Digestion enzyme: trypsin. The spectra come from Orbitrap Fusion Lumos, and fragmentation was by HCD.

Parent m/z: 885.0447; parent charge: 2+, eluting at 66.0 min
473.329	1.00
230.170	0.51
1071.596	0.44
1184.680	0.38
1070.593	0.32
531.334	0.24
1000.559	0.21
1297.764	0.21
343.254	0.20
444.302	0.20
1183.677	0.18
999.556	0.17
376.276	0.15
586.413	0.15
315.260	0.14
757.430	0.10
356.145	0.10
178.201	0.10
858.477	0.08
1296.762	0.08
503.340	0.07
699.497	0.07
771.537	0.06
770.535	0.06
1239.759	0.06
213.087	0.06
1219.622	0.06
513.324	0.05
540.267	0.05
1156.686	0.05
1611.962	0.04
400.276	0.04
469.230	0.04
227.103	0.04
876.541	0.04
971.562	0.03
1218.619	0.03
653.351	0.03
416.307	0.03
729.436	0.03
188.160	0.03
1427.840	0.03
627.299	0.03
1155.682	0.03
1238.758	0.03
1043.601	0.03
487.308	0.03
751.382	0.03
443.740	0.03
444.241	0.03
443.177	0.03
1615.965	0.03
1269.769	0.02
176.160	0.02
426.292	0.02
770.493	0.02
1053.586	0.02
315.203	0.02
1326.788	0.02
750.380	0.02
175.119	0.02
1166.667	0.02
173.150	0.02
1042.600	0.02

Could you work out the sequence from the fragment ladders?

The precursor, m/z 885.0447 with charge state 2+, has neutral mass 1768.075 Da.

y ladder (C-terminus first), start = water + proton (19.018):
y1 376.276: +357.258 = K(+229.16)
y2 473.329: +97.053 = P
y3 586.413: +113.084 = L/I
y4 699.497: +113.084 = L/I
y5 770.535: +71.038 = A
y(n) 1238.758: +468.223 = unidentified residues
What is left from the last y ion to MH+: 530.32 = unidentified residues

b series read N-terminus first; origin at a proton (1.007):
b1 343.254: +342.247 = L/I with the terminal +229.16
b2 444.302: +101.048 = T
b3 531.334: +87.032 = S
b5 757.430: +226.096 = a gap (could be E + P, in either order)
b7 999.556: +242.126 = a gap (could be E + L/I, in either order)
b8 1070.593: +71.037 = A
b9 1183.677: +113.084 = L/I
b10 1296.762: +113.085 = L/I
Subtracting water and the last b ion from MH+: 454.31 = a gap (could be K(+229.16) + P, in either order)

That gives (+229.16)-LTS[226.096][242.126]ALLPK(+229.16); these steps do not settle the rest. L is written for L/I.

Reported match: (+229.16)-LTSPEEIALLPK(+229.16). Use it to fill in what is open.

Gap 226.096 -> PE (226.095)
Gap 242.126 -> EI (242.127)
Peptide mass: 1768.075 Da (calculated).

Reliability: 99%
Peak annotations: [(376.276, "y1"), (473.329, "y2"), (586.413, "y3"), (699.497, "y4"), (770.535, "y5"), (1238.758, "y9"), (343.254, "b1"), (444.302, "b2"), (531.334, "b3"), (757.430, "b5"), (999.556, "b7"), (1070.593, "b8"), (1183.677, "b9"), (1296.762, "b10"), (426.292, "b2-18"), (513.324, "b3-18"), (315.260, "a1"), (416.307, "a2"), (503.340, "a3"), (729.436, "a5"), (971.562, "a7"), (1042.600, "a8"), (1155.682, "a9"), (227.103, "int PE"), (356.145, "int PEE"), (443.177, "int SPEE"), (469.230, "int PEEI"), (540.267, "int PEEIA"), (653.351, "int PEEIAL"), (230.170, "whole tag"), (771.537, "y5 M+1"), (1000.559, "b7 M+1")]